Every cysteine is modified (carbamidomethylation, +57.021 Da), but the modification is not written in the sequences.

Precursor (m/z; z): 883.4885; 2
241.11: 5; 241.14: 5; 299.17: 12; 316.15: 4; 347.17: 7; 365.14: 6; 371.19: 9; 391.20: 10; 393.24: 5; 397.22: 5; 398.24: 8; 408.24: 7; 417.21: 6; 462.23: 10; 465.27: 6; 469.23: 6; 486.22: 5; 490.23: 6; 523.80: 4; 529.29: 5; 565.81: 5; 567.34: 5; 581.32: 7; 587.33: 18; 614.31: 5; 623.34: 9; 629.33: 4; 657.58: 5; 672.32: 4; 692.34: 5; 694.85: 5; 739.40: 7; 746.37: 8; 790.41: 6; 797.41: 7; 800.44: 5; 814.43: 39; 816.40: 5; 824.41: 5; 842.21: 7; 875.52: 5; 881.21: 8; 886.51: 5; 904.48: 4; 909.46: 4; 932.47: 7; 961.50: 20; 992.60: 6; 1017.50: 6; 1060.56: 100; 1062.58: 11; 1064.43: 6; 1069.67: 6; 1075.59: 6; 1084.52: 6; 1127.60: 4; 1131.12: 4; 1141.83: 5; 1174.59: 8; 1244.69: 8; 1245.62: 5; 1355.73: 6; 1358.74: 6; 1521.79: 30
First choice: KLEQDTVFVLANYIL
Certainty: 0.99
Modifications: none | Mass error: -2.1 ppm | Intensity explained: 48% | Cleavages seen: 8 of 14 | Organism: Mus musculus | Precursor neutral mass: 1764.962 Da | Cleavage: one end was not made by the enzyme | Residues the ladder does not order: K1-D5, T6-V7
Identified fragments:
299.17,internal LAN
316.15,internal DTV
391.20,internal NYI
398.24,internal VLAN
486.22,internal LEQD
587.33,b10^2
614.31,b5
797.41,b7-NH3
814.43,b7
961.50,b8
1060.56,b9
1244.69,b11
1358.74,b12
1521.79,b13

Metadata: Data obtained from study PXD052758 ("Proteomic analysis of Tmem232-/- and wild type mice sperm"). Species: Mus musculus. The sample: material: sperm from caudal epididymis; time: 8 weeks old; multiplexed genotypes: Tmem232 knockout and wild type. Proteins were subjected to digestion with trypsin. Instrument for these spectra: timsTOF Pro. Charge deconvolution was applied to those fragments whose charge was readable.